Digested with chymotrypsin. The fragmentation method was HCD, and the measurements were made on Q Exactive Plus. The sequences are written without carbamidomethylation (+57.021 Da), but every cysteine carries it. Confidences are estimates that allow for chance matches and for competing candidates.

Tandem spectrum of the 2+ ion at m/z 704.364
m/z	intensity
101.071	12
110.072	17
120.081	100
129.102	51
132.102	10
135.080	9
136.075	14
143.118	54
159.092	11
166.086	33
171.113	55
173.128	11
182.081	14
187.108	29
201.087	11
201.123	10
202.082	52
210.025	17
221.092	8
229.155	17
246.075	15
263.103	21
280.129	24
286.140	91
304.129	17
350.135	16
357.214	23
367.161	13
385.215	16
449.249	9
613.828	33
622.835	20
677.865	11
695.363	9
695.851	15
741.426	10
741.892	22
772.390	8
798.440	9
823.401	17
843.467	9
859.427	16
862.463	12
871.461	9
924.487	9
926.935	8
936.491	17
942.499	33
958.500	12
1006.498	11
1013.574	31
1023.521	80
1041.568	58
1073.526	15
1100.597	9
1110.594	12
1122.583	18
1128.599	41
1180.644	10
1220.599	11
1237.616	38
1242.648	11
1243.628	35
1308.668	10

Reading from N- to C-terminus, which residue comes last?
Phenylalanine [F].

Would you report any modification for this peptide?
Negative.

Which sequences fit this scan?
1. VADVSLRNSVSNF - firm

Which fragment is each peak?
- imm. F, 120.081
- a2, 143.118
- y1, 166.086
- b2, 171.113
- int. SL-28, 173.128
- int. VS, 187.108
- int. SL, 201.123
- int. NS, 202.082
- y2-17, 263.103
- y2, 280.129
- b3, 286.140
- y3-17, 350.135
- y3, 367.161
- p-18^2, 695.363
- p-17^2, 695.851
- b7, 741.426
- y7, 823.401
- b9-18, 924.487
- y8, 936.491
- b9, 942.499
- y9-17, 1006.498
- a10, 1013.574
- y9, 1023.521
- b10, 1041.568
- b11-18, 1110.594
- y10, 1122.583
- b11, 1128.599
- y11-17, 1220.599
- y11, 1237.616
- b12, 1242.648